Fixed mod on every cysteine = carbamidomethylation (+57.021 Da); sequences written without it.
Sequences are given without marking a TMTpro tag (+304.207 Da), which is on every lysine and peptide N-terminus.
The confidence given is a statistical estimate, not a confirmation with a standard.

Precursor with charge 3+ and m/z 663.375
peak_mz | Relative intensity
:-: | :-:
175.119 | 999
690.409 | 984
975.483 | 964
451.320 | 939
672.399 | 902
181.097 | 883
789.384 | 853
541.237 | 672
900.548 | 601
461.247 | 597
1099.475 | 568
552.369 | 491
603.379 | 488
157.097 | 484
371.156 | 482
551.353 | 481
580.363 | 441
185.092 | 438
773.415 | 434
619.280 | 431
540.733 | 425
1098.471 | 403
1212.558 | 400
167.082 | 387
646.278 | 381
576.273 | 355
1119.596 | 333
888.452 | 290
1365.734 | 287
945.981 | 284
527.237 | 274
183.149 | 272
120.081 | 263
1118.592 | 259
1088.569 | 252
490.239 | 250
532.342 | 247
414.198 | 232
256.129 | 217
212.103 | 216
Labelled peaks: 175.12 [y1 +R] | 461.25 [y4 +GTQ] | 576.27 [y5 +D] | 789.38 [y7 +NV] | 888.45 [y8 +V] | 975.48 [y9 +S] | 1088.57 [y10 +L] | 532.34 [b2 +NL] | 603.38 [b3 +A] | 690.41 [b4 +S] | 900.55 [b6 +PL] | 672.40 [b4-H2O] | 256.13 [int(ASP)]
Proposed peptides:
1. NLASPLLSVNVDGTQR | 99%
Mods: only the fixed ones
Formula: C79[13C]7H147N23[15N]2O28
Calculated monoisotopic mass: 1987.1023 Da
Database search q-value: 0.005
Protein match: Propionyl-CoA carboxylase alpha chain, mitochondrial (Pcca, Q91ZA3)
Residues: 593-608
Species: Mus musculus
Precursor neutral mass: 1987.103 Da
Stretches of unproven order: N1-L2, P5-L6, N10-V11, G13-Q15

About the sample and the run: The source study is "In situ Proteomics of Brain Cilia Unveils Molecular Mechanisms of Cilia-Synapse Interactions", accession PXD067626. Organism: Mus musculus. Recorded for this sample: extract: streptavidin-enriched biotinylated proteins; fraction: fraction 9. Proteolytic enzyme: trypsin. Frag. method: HCD.